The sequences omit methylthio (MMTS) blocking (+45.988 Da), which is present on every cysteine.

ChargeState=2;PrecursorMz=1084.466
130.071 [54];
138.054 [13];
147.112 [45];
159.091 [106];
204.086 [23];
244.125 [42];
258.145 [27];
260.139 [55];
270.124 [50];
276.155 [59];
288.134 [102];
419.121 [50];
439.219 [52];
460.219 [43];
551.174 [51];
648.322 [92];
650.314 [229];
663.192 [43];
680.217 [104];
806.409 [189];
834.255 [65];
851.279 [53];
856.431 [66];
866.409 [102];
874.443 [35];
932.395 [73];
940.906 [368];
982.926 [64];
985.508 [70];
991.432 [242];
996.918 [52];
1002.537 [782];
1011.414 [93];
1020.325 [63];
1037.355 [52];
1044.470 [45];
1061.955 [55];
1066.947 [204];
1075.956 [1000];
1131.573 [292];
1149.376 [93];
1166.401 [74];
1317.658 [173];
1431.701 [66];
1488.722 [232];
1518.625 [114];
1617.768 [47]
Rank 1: WTCNEGNWEPVRPNYEK
Assignment confidence: 0.99
Competing matches: none
Mods: only the fixed ones
Intensity explained: 87%
Backbone bonds with an ion: 14 of 16
Precursor neutral mass: 2166.917 Da
Order taken from the database: P10-V11, P13-N14
Peak labels: y1 147.112; immonium W 159.091; y2-H2O 258.145; a2 260.139; b2-H2O 270.124; y2 276.155; b2 288.134; b3-H2O 419.121; y3 439.219; b4 551.174; y5 650.314; b5-NH3 663.192; b5 680.217; y6 806.409; b7-NH3 834.255; b7 851.279; y14 2+ 866.409; y15-NH3 2+ 932.395; y15 2+ 940.906; y8-NH3 985.508; y16 2+ 991.432; y8 1002.537; b16 2+ 1011.414; b8-NH3 1020.325; b8 1037.355; precursor-NH3 2+ 1075.956; y9 1131.573; b9-NH3 1149.376; b9 1166.401; y10 1317.658; y11 1431.701; y12 1488.722; b12 1518.625; y13 1617.768

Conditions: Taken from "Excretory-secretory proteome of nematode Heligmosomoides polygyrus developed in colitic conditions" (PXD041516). The sample derives from Heligmosomoides polygyrus bakeri. Experimental condition: material: excretory-secretory products; time: L4 stage (6 days post infection). The proteins had been digested by trypsin. The experiment used LTQ Orbitrap Elite as its mass spectrometer.